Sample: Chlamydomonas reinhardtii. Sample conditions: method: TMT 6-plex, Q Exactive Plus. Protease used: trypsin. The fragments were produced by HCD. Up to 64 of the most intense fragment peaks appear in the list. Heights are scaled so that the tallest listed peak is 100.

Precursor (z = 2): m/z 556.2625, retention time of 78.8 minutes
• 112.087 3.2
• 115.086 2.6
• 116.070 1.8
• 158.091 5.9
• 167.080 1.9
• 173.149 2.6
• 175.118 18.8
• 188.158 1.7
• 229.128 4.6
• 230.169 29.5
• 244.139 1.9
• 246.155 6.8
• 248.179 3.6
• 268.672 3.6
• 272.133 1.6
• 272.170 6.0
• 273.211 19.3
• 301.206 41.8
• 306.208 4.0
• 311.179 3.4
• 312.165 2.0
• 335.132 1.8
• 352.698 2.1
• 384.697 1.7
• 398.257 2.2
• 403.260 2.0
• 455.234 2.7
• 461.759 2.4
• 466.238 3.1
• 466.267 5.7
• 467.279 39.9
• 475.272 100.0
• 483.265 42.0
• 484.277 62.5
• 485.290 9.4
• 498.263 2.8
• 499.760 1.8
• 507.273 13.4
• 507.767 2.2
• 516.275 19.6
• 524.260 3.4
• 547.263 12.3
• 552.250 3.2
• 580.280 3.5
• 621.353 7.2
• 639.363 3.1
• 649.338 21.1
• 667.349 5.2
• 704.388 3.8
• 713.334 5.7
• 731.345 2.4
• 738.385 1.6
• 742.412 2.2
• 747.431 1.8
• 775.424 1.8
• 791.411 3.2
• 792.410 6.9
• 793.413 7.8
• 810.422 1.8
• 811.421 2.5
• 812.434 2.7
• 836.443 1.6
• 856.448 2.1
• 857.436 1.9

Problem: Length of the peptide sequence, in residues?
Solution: A total of 8 residues.

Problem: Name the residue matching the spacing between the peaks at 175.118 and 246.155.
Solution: A gap of 71.037 fits alanine (A), residue mass 71.037.

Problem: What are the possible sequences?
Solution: [TMT6plex]-APS[Phospho]PGM[Oxidation]AR
Estimated confidence: 99%
Lower-ranked matches: nothing close

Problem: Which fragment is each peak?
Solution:
- 112.09: imm. R-NH3
- 158.09: y(1)-NH3
- 175.12: y(1)
- 229.13: y(2)-NH3
- 230.17: intact tag
- 246.16: y(2)
- 273.21: a(1)
- 301.21: b(1)
- 398.26: b(2)
- 467.28: b(3)-H3PO4
- 483.27: y(5)-CH4SO
- 507.27: precursor-H3PO4 2+
- 524.26: precursor-CH4SO 2+
- 547.26: y(5)
- 621.35: b(5)-H3PO4
- 713.33: y(7)-H3PO4

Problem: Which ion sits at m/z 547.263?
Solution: m/z 547.263 represents y(5), namely the last 5 residues (PGMAR), charge 1+.

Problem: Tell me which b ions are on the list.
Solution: b1 and b2.

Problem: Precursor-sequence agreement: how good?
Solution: The computed m/z is 556.2621; the error is therefore +0.8 ppm.

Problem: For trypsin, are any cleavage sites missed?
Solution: Zero missed sites.